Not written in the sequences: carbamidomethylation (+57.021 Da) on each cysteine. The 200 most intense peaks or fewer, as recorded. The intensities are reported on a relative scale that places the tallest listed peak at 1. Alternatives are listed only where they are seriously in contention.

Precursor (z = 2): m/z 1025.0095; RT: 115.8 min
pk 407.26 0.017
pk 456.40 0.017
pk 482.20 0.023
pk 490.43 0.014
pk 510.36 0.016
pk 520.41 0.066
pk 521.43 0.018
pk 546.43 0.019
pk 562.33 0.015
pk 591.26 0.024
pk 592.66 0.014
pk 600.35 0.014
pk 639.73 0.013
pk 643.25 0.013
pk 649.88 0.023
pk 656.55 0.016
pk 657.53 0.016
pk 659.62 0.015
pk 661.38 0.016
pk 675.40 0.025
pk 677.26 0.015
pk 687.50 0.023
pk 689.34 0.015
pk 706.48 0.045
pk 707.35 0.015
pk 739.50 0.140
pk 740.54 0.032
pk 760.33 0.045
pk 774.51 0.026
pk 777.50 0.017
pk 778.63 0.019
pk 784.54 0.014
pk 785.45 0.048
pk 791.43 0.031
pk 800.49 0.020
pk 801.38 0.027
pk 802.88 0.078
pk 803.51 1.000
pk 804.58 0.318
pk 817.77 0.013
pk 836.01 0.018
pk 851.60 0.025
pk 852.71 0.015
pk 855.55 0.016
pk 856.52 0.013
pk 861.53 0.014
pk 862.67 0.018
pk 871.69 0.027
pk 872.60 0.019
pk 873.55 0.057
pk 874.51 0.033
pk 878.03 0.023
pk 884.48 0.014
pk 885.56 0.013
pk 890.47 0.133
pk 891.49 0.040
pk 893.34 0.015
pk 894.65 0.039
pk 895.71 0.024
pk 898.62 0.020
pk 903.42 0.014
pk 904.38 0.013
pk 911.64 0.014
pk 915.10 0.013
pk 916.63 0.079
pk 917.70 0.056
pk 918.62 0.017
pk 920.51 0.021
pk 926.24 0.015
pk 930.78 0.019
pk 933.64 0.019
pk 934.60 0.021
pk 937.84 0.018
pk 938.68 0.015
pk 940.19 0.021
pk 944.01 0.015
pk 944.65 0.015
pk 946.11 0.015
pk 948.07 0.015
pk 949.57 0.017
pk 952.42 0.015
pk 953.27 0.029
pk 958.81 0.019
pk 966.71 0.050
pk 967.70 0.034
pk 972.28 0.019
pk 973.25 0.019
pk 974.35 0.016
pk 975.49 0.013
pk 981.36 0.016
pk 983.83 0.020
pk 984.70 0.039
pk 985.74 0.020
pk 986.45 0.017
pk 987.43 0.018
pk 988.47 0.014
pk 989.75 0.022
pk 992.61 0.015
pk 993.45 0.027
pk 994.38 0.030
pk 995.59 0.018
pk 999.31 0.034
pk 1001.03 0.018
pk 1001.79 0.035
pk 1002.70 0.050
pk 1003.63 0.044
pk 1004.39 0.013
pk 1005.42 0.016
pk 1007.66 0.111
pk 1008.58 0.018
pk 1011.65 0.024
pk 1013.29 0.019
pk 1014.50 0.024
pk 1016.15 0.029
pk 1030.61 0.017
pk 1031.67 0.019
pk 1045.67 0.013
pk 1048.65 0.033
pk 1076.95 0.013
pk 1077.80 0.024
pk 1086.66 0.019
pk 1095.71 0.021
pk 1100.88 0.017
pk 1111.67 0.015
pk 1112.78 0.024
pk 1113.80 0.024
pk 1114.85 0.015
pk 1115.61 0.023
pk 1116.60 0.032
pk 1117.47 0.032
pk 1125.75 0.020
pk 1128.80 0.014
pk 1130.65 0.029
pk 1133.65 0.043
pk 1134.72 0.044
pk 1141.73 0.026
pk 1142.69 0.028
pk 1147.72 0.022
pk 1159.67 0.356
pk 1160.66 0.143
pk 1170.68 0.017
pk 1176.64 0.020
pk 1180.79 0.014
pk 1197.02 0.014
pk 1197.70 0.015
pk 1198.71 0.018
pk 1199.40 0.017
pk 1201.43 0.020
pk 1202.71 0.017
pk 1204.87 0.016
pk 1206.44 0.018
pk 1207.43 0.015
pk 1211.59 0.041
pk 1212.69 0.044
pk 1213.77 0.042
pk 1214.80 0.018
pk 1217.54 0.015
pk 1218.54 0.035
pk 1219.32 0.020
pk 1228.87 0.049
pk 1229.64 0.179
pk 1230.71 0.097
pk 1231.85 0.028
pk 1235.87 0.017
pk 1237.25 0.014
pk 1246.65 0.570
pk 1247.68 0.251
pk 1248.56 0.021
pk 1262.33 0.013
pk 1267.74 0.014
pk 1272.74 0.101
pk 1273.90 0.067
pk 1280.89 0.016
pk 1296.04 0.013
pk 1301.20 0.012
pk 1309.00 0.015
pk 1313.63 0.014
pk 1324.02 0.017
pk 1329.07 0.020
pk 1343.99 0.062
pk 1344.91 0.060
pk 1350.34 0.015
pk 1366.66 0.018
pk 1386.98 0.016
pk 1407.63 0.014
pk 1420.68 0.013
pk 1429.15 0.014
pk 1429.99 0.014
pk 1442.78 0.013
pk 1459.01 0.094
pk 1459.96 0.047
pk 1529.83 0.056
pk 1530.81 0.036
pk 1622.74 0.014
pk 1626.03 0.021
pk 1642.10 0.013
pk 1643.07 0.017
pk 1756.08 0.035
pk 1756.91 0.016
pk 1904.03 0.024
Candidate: VVDNYDAIENIPGELIM(ox)K
Confidence in the match: 0.99
Modifications: oxidation on M17
Precursor mass error: -4.5 ppm
Intensity explained: 53%
Cleavages seen: 7 of 17
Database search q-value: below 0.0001
Protein match: Hydrolase, haloacid dehalogenase-like protein (NWMN_0521, A0A0H3KEM4)
Identified fragments: 520.41 y4, 803.51 y7, 916.63 y8, 1159.67 y10, 1272.74 y11, 1459.01 y13, 591.26 b5, 890.47 b8, 1133.65 b10, 1246.65 b11, 1529.83 b14, 1756.08 b16, 785.45 y7-H2O, 1141.73 y10-H2O, 1142.69 y10-NH3, 760.33 b7-NH3, 873.55 b8-NH3, 1115.61 b10-H2O, 1116.60 b10-NH3, 1229.64 b11-NH3, 1016.15 precursor-H2O 2+, 521.43 y4 isotope, 804.58 y7 isotope, 874.51 b8-NH3 isotope, 891.49 b8 isotope, 917.70 y8 isotope, 1160.66 y10 isotope, 1230.71 b11-NH3 isotope, 1247.68 b11 isotope, 1273.90 y11 isotope, 1459.96 y13 isotope, 1530.81 b14 isotope, 1756.91 b16 isotope

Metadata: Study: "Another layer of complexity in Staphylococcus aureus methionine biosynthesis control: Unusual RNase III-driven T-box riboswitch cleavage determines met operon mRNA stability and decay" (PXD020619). Sample source (organism): Staphylococcus aureus subsp. aureus str. Newman. Sample details: strain: Newman; material: cells; medium: chemically defined medium without methionine; treatment: methionine addition after methionine deprivation; dose: 10 mM methionine; time: 60 min after methionine addition; method: Orbitrap Elite, label-free. The digestion used trypsin. Fragmentation: CID. Fragment m/z values are accurate only to about 0.5.